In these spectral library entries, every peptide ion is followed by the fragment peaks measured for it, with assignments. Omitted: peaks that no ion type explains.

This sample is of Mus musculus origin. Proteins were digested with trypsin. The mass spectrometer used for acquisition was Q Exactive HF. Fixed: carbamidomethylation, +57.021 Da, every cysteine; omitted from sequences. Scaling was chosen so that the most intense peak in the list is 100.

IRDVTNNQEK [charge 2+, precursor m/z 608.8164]
[101.071, 9] <imm(Q)>
[102.055, 24] <imm(E)>
[129.102, 83] <y1-H2O>
[130.086, 50] <y1-NH3>
[147.113, 51] <y1>
[253.166, 9] <b2-NH3>
[258.145, 36] <y2-H2O>
[270.192, 13] <b2>
[276.155, 43] <y2>
[385.219, 12] <b3>
[387.188, 11] <y3-NH3>
[398.700, 9] <b7-NH3 2+>
[407.214, 35] <b7 2+>
[456.293, 10] <a4>
[462.730, 12] <b8-NH3 2+>
[484.288, 32] <b4>
[585.337, 23] <b5>
[599.812, 10] <p-H2O 2+>
[600.304, 100] <p-NH3 2+>
[699.377, 44] <b6>
[813.423, 67] <b7>
[913.483, 24] <a8>
[941.477, 43] <b8>
[947.437, 9] <y8>
[1070.520, 45] <b9>
How sure: very high, 99%